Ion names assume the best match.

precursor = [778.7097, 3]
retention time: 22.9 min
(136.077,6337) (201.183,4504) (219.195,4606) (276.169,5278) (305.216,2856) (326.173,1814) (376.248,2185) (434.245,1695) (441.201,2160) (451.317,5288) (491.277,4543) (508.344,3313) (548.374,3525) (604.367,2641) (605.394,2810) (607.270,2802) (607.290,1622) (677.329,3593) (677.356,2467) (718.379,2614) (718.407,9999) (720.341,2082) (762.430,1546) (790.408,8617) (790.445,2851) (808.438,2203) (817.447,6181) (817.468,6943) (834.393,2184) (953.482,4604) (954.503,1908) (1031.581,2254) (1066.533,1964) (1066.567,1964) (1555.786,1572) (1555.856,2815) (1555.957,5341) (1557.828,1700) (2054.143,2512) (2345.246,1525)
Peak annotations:
b4 718.407
b5 817.468
y2 276.169
b2 491.277
y5 607.270
b3 604.367
b1 376.248
y7 834.393
internal-PLDD 441.201
y6 720.341
internal-PLD 326.173
Match: (+304.21)-ADLNVPLDDNQNITDDTR with an M+1 precursor (confidence 50%); alternatively (+304.21)-ADLNVPLDDN(+0.98)QNITDDTR (confidence 20%); alternatively (+304.21)-ADLNVPLDDNQ(+0.98)NITDDTR (confidence 15%)
Neutral mass: 2333.107 Da (M+1 peak)

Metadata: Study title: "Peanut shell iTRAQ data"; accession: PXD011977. The sample was taken from Arachis hypogaea. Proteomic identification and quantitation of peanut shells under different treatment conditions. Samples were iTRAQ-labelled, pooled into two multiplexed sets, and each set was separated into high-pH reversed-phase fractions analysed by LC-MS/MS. Conditions of this sample: run type: fraction series; material: shell; extract: high-pH reversed-phase peptide fraction; itraq channels: mixed treatment conditions. Peptides were produced with trypsin as the protease. The data come from TripleTOF 5600.